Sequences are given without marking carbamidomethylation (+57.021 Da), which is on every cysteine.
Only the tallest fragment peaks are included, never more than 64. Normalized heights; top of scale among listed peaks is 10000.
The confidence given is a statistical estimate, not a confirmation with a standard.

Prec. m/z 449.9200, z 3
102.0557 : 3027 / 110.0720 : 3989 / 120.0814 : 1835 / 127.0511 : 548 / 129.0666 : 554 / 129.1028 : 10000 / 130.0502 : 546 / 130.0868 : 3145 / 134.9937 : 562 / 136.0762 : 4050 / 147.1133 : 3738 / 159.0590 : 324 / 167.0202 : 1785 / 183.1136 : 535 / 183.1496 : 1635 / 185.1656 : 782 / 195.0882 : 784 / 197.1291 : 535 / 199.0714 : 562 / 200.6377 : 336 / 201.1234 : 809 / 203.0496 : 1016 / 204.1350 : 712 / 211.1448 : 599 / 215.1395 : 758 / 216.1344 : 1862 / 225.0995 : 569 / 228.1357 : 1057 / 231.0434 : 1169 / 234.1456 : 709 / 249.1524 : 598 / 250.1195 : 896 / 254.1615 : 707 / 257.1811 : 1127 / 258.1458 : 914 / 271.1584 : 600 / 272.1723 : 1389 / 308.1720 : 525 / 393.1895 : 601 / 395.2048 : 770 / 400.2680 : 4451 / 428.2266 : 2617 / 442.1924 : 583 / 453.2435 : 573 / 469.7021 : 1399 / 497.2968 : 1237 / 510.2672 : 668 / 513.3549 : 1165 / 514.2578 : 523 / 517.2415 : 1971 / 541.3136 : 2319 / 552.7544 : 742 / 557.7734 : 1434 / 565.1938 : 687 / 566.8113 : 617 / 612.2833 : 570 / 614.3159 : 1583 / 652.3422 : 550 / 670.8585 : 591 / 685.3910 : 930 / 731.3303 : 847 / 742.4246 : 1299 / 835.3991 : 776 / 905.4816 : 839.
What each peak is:
- 147.1133: y(1)
- 400.2680: y(3)
- 200.6377: y(3)++
- 513.3549: y(4)
- 257.1811: y(4)++
- 685.3910: y(6)
- 742.4246: y(7)
- 905.4816: y(8)
- 453.2435: y(8)++
- 510.2672: y(9)++
- 566.8113: y(10)++
- 216.1344: b(2)
- 835.3991: b(8)
- 129.1028: y(1)-H2O
- 130.0868: y(1)-NH3
- 514.2578: b(10)-H2O++
- 136.0762: imm(Y)
Sequence: SKINYGGDIPRK
P(correct): 99%
PTMs: none; Monoisotopic mass: 1346.7306 Da; Precursor error: +5.6 ppm; Bonds covered: 8 of 11

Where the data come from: In terms of species, the sample is from Homo sapiens. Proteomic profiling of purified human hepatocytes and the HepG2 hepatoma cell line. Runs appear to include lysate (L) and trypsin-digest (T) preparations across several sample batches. Sample details: method: Q Exactive, LC-MS/MS. Cleaved with trypsin. Fragmented by HCD.